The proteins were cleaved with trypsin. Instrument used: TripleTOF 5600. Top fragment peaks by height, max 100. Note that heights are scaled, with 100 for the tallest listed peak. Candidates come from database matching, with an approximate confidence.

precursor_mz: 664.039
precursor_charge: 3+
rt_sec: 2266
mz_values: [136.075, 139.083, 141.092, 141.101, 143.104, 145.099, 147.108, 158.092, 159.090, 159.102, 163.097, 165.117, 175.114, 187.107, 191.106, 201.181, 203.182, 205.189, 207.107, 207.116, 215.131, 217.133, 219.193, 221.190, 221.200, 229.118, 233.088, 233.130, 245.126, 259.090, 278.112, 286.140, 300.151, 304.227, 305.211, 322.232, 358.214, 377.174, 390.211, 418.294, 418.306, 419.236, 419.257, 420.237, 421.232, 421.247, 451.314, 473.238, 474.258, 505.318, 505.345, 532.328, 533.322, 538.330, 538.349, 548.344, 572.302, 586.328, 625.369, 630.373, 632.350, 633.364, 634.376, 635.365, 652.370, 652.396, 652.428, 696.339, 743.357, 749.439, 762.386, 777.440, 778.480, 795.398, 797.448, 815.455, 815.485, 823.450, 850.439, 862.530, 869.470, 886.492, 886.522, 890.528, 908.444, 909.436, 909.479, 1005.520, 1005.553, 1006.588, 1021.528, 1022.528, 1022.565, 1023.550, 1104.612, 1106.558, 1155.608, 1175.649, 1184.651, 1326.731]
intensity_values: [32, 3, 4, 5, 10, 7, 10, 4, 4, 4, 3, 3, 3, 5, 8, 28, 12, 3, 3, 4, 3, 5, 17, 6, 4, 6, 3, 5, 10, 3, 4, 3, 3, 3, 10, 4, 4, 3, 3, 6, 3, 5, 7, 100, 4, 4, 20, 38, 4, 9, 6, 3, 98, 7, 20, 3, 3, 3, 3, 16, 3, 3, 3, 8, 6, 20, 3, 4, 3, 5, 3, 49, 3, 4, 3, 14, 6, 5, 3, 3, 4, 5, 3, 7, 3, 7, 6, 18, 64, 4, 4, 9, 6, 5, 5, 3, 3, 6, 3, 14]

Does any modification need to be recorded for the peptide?
Yes. To report: an iTRAQ 8-plex tag on the N-terminus and an iTRAQ 8-plex tag on K12.

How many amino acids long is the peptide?
Number of residues: 12.

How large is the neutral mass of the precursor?
1989.095 Da, found by subtracting 1.00728 from the m/z and multiplying the difference by 3.

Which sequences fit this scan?
(itraq8)-DIPFLDVAYNSK(itraq8)
Posterior probability: 99%

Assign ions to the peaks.
* 420.237 = b1
* 533.322 = b2
* 1005.553 = b6
* 777.440 = b4
* 473.238 = internal PFLD
* 136.075 = imm Y
* 538.349 = y2
* 652.396 = y3
* 451.314 = y1
* 630.373 = b3
* 815.455 = y4
* 305.211 = intact tag
* 245.126 = internal PF
* 635.365 = y3-NH3
* 890.528 = b5
* 1175.649 = b8
* 229.118 = internal LD
* 886.492 = y5
* 1104.612 = b7
* 217.133 = internal PF-CO
* 869.470 = y5-NH3
* 358.214 = internal IPF
* 278.112 = internal YN
* 797.448 = y4-H2O
* 286.140 = internal DVA
* 862.530 = a5
* 634.376 = y3-H2O

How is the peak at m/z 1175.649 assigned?
m/z 1175.649 corresponds to b8, i.e. the first 8 residues (DIPFLDVA), charge 1+.

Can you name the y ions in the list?
y1, y2, y3, y4 and y5.

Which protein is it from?
DNA-binding protein (TEU_07635, A0A097QUQ5), residues 110 to 121.

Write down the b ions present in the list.
b1, b2, b3, b4, b5, b6, b7 and b8.